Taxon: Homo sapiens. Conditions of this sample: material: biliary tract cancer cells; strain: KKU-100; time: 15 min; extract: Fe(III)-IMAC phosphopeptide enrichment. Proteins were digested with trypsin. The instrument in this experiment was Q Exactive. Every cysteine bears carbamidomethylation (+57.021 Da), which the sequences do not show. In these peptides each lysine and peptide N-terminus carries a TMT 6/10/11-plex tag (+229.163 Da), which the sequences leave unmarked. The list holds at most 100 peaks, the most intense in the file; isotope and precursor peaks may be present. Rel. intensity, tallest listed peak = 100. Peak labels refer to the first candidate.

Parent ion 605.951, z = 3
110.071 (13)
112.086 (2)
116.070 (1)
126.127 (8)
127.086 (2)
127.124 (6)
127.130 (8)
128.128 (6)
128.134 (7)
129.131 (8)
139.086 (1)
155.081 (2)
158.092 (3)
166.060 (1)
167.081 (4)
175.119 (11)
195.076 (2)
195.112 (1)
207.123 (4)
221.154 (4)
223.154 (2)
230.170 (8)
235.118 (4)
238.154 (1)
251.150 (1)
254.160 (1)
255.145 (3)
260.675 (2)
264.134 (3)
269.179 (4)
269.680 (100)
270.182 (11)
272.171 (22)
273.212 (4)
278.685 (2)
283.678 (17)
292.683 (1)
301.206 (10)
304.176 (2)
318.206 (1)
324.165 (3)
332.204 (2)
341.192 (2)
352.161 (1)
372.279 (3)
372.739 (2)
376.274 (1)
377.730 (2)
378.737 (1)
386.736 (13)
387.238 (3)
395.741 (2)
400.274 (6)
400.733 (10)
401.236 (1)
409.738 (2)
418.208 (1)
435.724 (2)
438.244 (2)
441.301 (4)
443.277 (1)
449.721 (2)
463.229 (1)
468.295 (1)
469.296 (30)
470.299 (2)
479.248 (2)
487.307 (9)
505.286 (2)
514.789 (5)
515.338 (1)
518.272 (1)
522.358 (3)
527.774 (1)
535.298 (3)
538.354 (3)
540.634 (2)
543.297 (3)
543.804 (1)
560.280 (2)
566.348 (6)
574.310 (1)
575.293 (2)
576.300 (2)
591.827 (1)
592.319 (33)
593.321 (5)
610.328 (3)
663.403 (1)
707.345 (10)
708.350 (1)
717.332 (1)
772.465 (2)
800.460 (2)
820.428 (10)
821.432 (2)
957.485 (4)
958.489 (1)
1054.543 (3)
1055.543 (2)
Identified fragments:
Imm-H	110.07
Imm-R-NH3	112.09
reporter	126.13
internal GP-CO	127.09
reporter	127.12
reporter	127.13
reporter	128.13
reporter	128.13
reporter	129.13
internal GP	155.08
y1-NH3	158.09
y1	175.12
internal PP	195.11
internal PH-CO	207.12
internal HL-CO	223.15
tag ion	230.17
internal PH	235.12
internal HL	251.15
y2-H2O	254.16
y2-NH3	255.15
y2	272.17
a1	273.21
b1	301.21
y3-H3PO4	341.19
a2	372.28
b2	400.27
b6-H3PO4(2+)	400.73
b6-H3PO4(2+)+i	401.24
y4-H3PO4	438.24
b6(2+)	449.72
internal PHLD	463.23
b3-H3PO4	469.30
b3-H3PO4+i	470.30
y9-H3PO4(2+)	479.25
b8-H3PO4(2+)	514.79
y10-H3PO4(2+)	527.77
y5-H3PO4	535.30
b9-H3PO4(2+)	543.30
b9-H3PO4(2+)+i	543.80
internal PPHLD	560.28
b4-H3PO4	566.35
b10-H3PO4(2+)	591.83
y6-H3PO4	592.32
y6-H3PO4+i	593.32
b5-H3PO4	663.40
y7-H3PO4	707.35
y7-H3PO4+i	708.35
b6-H3PO4	800.46
y8-H3PO4	820.43
y8-H3PO4+i	821.43
y9-H3PO4	957.49
y9-H3PO4+i	958.49
y10-H3PO4	1054.54
y10-H3PO4+i	1055.54
Best match: AVS(+79.97)PPHLDGPPS(+79.97)PR
Probability: 0.99
Competing matches: none in contention
Mods: phosphorylation on S3 and phosphorylation on S12; Formula: C71[13C]4H121N20[15N]O27P2; Theoretical neutral mass: 1814.8321 Da; Intensity explained: 56%; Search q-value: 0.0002; Order taken from the database: S3-H6, L7-S12